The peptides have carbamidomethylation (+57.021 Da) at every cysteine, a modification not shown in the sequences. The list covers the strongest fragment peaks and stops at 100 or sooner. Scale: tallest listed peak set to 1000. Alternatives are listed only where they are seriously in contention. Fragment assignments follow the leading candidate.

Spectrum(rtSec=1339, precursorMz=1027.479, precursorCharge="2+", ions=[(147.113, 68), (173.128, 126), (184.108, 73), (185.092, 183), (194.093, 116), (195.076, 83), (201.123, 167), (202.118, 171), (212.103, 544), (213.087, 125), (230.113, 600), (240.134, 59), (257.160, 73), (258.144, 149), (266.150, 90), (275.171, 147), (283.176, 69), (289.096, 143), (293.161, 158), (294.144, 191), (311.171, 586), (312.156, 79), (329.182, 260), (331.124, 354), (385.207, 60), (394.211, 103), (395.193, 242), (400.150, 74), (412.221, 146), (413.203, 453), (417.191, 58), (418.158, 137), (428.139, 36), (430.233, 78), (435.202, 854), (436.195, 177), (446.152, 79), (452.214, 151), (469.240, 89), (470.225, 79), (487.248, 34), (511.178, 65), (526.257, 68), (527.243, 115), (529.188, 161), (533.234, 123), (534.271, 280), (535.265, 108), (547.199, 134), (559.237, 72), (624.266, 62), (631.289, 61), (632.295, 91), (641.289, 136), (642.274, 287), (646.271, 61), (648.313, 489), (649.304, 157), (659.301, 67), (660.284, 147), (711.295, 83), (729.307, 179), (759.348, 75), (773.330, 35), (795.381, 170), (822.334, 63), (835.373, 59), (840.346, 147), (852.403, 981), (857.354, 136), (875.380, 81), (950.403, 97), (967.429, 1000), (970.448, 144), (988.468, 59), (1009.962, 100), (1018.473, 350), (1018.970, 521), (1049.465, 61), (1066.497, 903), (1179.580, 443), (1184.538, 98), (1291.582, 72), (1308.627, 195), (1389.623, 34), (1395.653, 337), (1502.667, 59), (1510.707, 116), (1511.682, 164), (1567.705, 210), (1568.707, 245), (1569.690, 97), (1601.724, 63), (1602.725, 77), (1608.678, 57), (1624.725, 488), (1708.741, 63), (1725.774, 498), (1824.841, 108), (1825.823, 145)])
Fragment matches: y8 = 967.429; y7 = 852.403; y9 = 1066.497; y3 = 435.202; b2 = 230.113; b3-H2O = 311.171; b2-H2O = 212.103; parent-NH3++ = 1018.970; y16 = 1725.774; y5 = 648.313; y15 = 1624.725; b4-NH3 = 413.203; y10 = 1179.580; internal TGGD = 331.124; parent-H2O++ = 1018.473; y12 = 1395.653; b7-NH3 = 642.274; y4 = 534.271; b3 = 329.182; y14 13C = 1568.707; y14 = 1567.705; y11 = 1308.627; b8-NH3 = 729.307; a2 = 202.118; y6 = 795.381; internal TV = 201.123; y2-NH3 = 258.144; y2 = 275.171; b4-H2O = 412.221; b10-H2O = 970.448; internal CQ = 289.096; b7-H2O = 641.289; internal TV-CO = 173.128; b2-NH3 = 213.087; b6-NH3 = 527.243; y17 = 1824.841; b12-H2O = 1184.538; y8-NH3 = 950.403; b5-H2O = 469.240; b9 = 875.380; b3-NH3 = 312.156; b5-NH3 = 470.225; b4 = 430.233; b16-NH3 = 1602.725; y2-H2O = 257.160; y1 = 147.113; b6-H2O = 526.257; b7 = 659.301; y16-NH3 = 1708.741; y5-NH3 = 631.289; y9-NH3 = 1049.465; internal IVDG = 385.207; b15-H2O = 1502.667; y7-NH3 = 835.373; y3-H2O = 417.191; b5 = 487.248; b14-NH3 = 1389.623
Interpretation: QTVTGGDSEIVDGFNVCQK
Assignment confidence: 0.99
Calculated mass: 2052.9422 Da
Share of listed intensity explained: 76%
Bond coverage: 16 of 18
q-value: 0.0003
Protein: Gamma-butyrobetaine dioxygenase (BBOX1, O75936)
Position in protein: 222-240
Taxon: Homo sapiens
Residues whose order the peaks leave open: Q1-T2, G6-D7

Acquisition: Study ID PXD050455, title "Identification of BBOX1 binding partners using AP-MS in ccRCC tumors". The material is from Homo sapiens. Protease for the digest: trypsin. Spectra from Q Exactive HF, fragmentation method HCD.